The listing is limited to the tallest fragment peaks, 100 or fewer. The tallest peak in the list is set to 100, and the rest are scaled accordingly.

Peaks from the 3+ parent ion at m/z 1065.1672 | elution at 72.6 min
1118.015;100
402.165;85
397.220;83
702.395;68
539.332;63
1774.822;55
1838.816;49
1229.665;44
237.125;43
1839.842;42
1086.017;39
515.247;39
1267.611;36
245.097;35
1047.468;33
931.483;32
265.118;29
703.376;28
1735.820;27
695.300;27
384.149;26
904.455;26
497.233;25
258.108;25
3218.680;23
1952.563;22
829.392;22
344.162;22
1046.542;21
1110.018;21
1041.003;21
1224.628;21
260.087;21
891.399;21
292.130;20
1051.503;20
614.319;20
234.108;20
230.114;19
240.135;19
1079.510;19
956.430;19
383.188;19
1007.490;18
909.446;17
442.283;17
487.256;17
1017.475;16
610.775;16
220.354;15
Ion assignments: {"258.108": "internal-DAA", "260.087": "b3", "384.149": "b5-H2O", "397.220": "internal-PGK[+114.0429]", "402.165": "b5", "442.283": "y4", "487.256": "a6", "497.233": "b6-H2O", "515.247": "b6", "539.332": "y5", "614.319": "b7", "702.395": "y6", "904.455": "y8", "1086.017": "y18-CH4SO²⁺", "1118.015": "y18²⁺", "1267.611": "y11", "1774.822": "y15-CH4SO", "1838.816": "y15"}
Suggested sequence: SGDAAIVDMVPGK[+114.0429]PM[+15.9949]C[+125.0477]VESFSDYPPLGR
Estimated confidence: high
Not ruled out: -
Measured neutral mass: 3192.480 Da

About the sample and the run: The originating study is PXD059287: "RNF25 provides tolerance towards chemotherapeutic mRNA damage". Organism: Homo sapiens. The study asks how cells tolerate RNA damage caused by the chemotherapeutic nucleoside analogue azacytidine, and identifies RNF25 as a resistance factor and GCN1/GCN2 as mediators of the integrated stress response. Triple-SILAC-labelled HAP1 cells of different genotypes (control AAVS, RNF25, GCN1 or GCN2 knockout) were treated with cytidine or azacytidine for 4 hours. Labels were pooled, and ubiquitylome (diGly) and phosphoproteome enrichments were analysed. Conditions of this sample: strain: HAP1; material: cells; dose: 5 µM; time: 4 hours; extract: diGly (ubiquitin remnant) peptide enrichment. Proteins were subjected to digestion with trypsin. Instrument used: Q Exactive Plus. Fragmentation used: HCD.